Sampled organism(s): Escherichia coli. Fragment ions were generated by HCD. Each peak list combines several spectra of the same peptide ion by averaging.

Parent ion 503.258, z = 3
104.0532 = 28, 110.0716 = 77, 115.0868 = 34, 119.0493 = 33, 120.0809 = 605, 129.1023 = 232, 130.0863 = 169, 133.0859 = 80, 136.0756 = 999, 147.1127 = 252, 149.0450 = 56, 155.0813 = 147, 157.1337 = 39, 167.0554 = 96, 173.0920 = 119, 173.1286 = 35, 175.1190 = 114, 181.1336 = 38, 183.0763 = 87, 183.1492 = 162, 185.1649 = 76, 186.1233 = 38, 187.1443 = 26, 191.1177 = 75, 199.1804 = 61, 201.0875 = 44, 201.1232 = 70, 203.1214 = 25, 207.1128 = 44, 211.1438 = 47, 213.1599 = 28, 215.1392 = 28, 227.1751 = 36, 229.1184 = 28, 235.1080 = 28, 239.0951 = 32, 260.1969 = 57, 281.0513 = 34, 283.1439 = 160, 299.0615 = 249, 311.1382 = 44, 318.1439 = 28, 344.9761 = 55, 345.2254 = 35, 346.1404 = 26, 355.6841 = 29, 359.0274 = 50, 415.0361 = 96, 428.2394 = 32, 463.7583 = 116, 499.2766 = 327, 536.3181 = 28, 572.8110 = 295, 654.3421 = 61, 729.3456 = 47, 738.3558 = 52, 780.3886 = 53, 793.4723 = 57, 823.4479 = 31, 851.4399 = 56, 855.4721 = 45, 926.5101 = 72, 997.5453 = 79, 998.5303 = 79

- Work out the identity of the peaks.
  Imm-Y (136.0756); Imm-F (120.0809); y8^2 (499.2766); y9^2 (572.8110); y1 (147.1127); y1-H2O (129.1023); y1-NH3 (130.0863); int. YF-CO (283.1439); a2 (173.0920); y7^2 (463.7583); b2-H2O (183.0763); y8 (997.5453); y7 (926.5101); y10^2 (654.3421); y2 (260.1969); y6 (855.4721); int. AY-CO (207.1128); b2 (201.0875); int. YF (311.1382); y6^2 (428.2394); int. AY (235.1080); b3-H2O (346.1404)

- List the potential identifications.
  #1 EAYFAAFREYLK, high

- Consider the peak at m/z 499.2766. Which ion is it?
  m/z 499.2766 represents y8^2, namely the last 8 residues (AAFREYLK), charge 2+.

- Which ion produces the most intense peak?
  Peak at m/z 136.0756, assigned Imm-Y: the immonium ion of tyrosine.

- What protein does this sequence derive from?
  Intermembrane phospholipid transport system binding protein MlaC (mlaC, P0ADV7), residues 91 to 102.